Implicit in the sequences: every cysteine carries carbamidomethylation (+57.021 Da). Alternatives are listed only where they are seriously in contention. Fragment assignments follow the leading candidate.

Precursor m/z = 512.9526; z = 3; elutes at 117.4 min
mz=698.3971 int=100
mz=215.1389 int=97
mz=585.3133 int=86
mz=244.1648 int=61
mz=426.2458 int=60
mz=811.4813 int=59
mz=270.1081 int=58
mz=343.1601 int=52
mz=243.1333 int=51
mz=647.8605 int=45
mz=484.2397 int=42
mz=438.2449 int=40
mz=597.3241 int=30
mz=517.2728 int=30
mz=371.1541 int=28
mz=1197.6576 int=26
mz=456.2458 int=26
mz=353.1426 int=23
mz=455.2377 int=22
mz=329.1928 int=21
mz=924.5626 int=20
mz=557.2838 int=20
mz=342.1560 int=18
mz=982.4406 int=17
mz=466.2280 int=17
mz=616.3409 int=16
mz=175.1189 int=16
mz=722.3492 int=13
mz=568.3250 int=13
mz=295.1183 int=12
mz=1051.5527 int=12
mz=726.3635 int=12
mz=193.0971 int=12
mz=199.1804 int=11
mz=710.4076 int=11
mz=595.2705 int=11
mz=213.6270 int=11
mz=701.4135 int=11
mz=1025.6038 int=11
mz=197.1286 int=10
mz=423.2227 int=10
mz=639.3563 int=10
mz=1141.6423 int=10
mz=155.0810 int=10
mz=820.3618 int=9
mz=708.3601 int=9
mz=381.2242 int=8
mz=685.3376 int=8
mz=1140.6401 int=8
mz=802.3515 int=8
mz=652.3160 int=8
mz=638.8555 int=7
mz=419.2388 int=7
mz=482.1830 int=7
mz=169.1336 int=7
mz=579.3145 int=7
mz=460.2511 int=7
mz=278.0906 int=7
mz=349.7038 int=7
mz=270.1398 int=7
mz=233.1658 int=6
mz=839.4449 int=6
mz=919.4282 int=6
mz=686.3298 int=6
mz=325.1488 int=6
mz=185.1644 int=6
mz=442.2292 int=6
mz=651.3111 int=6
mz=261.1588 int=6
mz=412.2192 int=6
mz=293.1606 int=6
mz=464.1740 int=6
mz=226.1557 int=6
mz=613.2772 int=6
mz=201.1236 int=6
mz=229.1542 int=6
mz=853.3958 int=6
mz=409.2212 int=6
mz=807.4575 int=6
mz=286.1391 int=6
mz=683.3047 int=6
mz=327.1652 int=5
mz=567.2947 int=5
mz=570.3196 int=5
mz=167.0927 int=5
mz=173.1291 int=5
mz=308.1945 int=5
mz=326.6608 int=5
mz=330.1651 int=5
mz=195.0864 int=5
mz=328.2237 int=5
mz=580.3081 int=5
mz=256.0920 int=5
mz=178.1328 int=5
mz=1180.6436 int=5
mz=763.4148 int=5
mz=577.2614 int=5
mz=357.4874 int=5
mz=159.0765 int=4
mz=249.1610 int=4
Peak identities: y2 (244.1648), y3 (381.2242), y4 (438.2449), y5 (585.3133), y5++ (293.1606), y6 (698.3971), y6++ (349.7038), y7 (811.4813), y8 (924.5626), y9 (1025.6038), y10 (1140.6401), y11 (1197.6576), y12++ (647.8605), b2 (243.1333), b6 (613.2772), b7 (726.3635), b8 (839.4449), y2-H2O (226.1557), y11-NH3 (1180.6436), y12-H2O++ (638.8555), b6-H2O (595.2705), b7-H2O (708.3601), a2 (215.1389), int PG (155.0810), int GH-CO (167.0927), int GH (195.0864), int LF-CO (233.1658), int LF (261.1588), int PGD (270.1081), int TLI (328.2237), int DTL (330.1651), int FGH (342.1560), int PGDT (371.1541), int LFGH (455.2377), int PGDTL (484.2397), int PGDTLI (597.3241), y12-H2O++ isotope (639.3563), y10 isotope (1141.6423)
Best hit: IEPGDTLILFGHPK
Assignment confidence: confident
Alternative assignments: none in contention
PTMs: none
Chemical formula: C72H113N17O20
Monoisotopic mass: 1535.8348 Da
Precursor mass error: +0.8 ppm
Intensity explained: 59%
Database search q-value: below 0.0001
From protein: Potassium channel protein (aq_303, O66650)
Residues: 338-351
Organism: Aquifex aeolicus
Precursor neutral mass: 1535.836 Da
Residues the ladder does not order: I1-E2, P13-K14

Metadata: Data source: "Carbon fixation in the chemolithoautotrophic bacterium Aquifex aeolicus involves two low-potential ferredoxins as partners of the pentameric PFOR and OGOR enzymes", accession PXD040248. Sample: Aquifex aeolicus. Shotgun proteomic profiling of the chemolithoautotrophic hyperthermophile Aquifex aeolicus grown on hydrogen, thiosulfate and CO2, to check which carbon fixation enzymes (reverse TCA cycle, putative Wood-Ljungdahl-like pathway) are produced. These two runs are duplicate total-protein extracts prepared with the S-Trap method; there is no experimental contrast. Sample details: strain: VF5; material: cells; medium: SME mineral medium with thiosulfate under H2/CO2; time: late exponential phase; extract: total protein extract (5% SDS), S-Trap digestion. Enzyme: trypsin. Mass spectrometer: Q Exactive. Fragmentation method: HCD.